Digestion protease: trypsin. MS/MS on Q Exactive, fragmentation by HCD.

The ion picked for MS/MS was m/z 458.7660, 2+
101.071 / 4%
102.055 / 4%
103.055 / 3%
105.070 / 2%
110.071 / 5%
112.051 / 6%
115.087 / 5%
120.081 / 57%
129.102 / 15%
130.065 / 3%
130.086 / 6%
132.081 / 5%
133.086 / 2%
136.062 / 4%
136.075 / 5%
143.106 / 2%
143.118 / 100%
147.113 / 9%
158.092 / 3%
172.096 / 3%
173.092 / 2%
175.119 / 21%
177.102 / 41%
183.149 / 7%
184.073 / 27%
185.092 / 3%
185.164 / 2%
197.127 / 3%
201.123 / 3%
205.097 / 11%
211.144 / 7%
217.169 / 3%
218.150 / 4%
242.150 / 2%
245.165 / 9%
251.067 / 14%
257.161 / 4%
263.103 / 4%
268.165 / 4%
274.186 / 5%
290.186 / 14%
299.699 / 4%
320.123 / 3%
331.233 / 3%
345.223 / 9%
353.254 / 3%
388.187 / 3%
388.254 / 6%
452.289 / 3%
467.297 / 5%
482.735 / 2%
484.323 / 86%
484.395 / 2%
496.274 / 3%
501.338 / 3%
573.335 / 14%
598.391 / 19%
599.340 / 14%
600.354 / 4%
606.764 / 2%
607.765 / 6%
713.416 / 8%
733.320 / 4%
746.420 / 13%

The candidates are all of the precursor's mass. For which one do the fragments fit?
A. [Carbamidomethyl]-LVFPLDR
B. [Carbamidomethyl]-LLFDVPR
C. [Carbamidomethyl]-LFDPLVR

C: [Carbamidomethyl]-LFDPLVR. Matched b and y ions by option: 2 for A, 2 for B and 4 for C.

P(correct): 90%
Peak assignments:
120.081 → immonium F
143.118 → a1
158.092 → y1-NH3
175.119 → y1
183.149 → internal PL-CO
211.144 → internal PL
257.161 → y2-NH3
263.103 → internal FD
274.186 → y2
290.186 → a2
467.297 → y4-NH3
484.323 → y4
746.420 → y6